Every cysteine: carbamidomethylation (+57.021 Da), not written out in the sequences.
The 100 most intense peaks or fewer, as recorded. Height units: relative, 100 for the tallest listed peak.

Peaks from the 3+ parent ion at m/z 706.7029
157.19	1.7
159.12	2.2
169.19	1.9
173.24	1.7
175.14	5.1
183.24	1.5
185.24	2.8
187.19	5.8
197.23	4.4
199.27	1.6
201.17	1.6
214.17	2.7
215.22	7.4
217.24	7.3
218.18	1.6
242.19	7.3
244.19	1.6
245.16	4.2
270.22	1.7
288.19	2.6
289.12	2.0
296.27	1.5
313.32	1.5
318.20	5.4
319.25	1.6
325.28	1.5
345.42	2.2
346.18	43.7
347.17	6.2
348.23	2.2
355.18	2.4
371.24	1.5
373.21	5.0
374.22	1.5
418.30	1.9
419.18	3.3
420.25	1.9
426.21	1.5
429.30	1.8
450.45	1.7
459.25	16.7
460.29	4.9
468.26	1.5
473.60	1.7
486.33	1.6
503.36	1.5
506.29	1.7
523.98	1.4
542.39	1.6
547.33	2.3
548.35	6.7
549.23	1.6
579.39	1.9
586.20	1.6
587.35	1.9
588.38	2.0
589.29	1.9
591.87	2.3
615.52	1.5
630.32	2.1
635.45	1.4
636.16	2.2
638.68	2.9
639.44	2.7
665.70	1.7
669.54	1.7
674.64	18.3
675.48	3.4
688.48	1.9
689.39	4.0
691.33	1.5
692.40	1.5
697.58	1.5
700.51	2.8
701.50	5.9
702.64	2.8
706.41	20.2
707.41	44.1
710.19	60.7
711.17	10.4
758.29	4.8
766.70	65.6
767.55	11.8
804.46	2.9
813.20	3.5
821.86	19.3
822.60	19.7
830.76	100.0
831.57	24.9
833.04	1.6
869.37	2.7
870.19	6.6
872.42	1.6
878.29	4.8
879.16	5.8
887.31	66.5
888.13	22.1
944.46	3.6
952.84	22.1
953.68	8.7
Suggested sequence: [Formyl]-SVMLQIAATELEKEESRR
Confidence: very likely
Modifications: formylation on the N-terminus
Chemical formula: C88H152N26O32S
Share of listed intensity explained: 56%
Protein match: Troponin I, fast skeletal muscle (TNNI2, P48788)
Protein positions: 20-37
Precursor neutral mass: 2117.087 Da
Order taken from the database: S1-V2, A8-T9, E10-E12, K13-E14, E15-R17
Ion assignments: y1 (175.14), y4 (547.33), y6 (804.46), y9 2+ (588.38), y11 2+ (674.64), y12 2+ (710.19), y13 2+ (766.70), y14 2+ (830.76), y15 2+ (887.31), y16 2+ (952.84), b2 (215.22), b3 (346.18), b4 (459.25), b6 (700.51), a2 (187.19), a3 (318.20), y14-H2O 2+ or y14-NH3 2+ (821.86), b4 isotope (460.29)

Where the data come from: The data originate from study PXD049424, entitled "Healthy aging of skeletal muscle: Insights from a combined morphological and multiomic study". The sample originates from Homo sapiens. Conditions of this sample: material: skeletal muscle biopsy; clinical group: healthy (no neuromuscular disorder); extract: whole tissue protein lysate, tryptic digest. The proteins were cleaved with trypsin. How were the spectra acquired? On Orbitrap Fusion Lumos, using HCD. Fragment tolerance: 0.5 m/z.